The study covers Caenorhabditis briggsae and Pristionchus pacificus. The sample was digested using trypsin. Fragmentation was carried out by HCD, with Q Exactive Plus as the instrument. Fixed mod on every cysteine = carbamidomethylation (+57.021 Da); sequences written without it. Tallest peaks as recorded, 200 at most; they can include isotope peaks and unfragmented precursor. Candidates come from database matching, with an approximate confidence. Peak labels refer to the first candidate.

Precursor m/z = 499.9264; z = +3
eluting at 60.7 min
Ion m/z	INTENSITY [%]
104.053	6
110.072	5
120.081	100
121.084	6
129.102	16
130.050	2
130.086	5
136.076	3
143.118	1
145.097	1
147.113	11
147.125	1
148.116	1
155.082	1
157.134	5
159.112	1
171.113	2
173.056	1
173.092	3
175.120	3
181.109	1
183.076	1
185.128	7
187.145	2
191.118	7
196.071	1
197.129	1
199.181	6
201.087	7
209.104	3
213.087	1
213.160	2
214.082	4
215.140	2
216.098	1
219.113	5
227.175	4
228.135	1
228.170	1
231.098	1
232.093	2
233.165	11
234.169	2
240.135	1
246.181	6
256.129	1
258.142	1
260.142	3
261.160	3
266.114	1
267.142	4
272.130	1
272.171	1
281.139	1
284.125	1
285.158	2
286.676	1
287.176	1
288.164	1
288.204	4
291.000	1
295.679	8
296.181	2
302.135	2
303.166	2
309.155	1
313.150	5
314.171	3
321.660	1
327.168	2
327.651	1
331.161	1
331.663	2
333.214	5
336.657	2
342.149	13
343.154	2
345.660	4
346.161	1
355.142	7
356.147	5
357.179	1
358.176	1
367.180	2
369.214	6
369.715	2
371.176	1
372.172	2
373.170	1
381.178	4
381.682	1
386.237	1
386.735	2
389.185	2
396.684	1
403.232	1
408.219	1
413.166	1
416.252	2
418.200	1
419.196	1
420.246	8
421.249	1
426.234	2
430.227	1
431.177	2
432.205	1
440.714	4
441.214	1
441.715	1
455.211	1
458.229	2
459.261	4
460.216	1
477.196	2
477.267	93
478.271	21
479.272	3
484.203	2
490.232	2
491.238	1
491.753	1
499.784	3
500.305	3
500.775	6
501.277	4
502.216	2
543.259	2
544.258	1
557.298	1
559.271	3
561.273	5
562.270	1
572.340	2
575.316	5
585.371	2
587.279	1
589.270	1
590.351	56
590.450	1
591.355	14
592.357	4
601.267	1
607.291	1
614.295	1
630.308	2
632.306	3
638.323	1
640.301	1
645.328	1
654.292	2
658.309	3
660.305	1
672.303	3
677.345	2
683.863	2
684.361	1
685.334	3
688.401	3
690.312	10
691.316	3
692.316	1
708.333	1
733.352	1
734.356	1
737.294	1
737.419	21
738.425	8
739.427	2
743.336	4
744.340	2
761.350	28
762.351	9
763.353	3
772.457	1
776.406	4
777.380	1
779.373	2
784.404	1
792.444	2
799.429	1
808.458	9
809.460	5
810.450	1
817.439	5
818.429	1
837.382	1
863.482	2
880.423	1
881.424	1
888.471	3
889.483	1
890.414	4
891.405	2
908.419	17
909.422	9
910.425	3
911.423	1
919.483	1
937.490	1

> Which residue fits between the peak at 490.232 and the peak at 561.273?
Gap 71.041: alanine (A), residue mass 71.037.

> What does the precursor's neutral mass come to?
A neutral mass of 1496.757 Da follows from (m/z − 1.00728) × 3.

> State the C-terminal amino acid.
K, lysine.

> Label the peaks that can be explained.
  147.113 y1
  246.181 y2
  333.214 y3
  420.246 y4
  477.267 y5
  590.351 y6
  295.679 y6^2
  737.419 y7
  369.214 y7^2
  808.458 y8
  683.863 y13^2
  260.142 b2
  389.185 b3
  490.232 b4
  561.273 b5
  281.139 b5^2
  690.312 b6
  345.660 b6^2
  761.350 b7
  381.178 b7^2
  908.419 b8
  129.102 y1-18
  130.086 y1-17
  228.170 y2-18
  459.261 y5-18
  572.340 y6-18
  286.676 y6-18^2
  919.483 y9-18
  371.176 b3-18
  543.259 b5-18
  672.303 b6-18
  336.657 b6-18^2
  743.336 b7-18
  372.172 b7-18^2
  890.414 b8-18
  733.352 a7
  880.423 a8
  143.118 internal-LG-28
  145.097 internal-TA-28
  155.082 internal-TA-18
  171.113 internal-LG
  173.092 internal-TA
  183.076 internal-AE-18
  191.118 internal-AF-28
  201.087 internal-AE
  213.087 internal-ET-18
  214.082 internal-GSS-18
  219.113 internal-AF
  231.098 internal-ET
  232.093 internal-GSS
  233.165 internal-FL-28
  261.160 internal-FL
  284.125 internal-ETA-18
  302.135 internal-ETA
  331.161 internal-GSSV
  373.170 internal-TAEA
  430.227 internal-KETA
  431.177 internal-ETAE
  104.053 imm. M
  120.081 imm. F
  121.084 imm. F+i
  148.116 y1+i
  234.169 internal-FL-28+i
  296.181 y6^2+i
  346.161 b6^2+i
  369.715 y7^2+i
  381.682 b7^2+i
  421.249 y4+i
  478.271 y5+i
  479.272 y5+2i
  544.258 b5-18+i
  591.355 y6+i
  592.357 y6+2i
  684.361 y13^2+i
  691.316 b6+i
  692.316 b6+2i
  734.356 a7+i
  738.425 y7+i
  739.427 y7+2i
  744.340 b7-18+i
  762.351 b7+i
  763.353 b7+2i
  809.460 y8+i
  881.424 a8+i
  909.422 b8+i
  910.425 b8+2i
  911.423 b8+3i

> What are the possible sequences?
1) MKETAEAFLGSSVK, probability 99%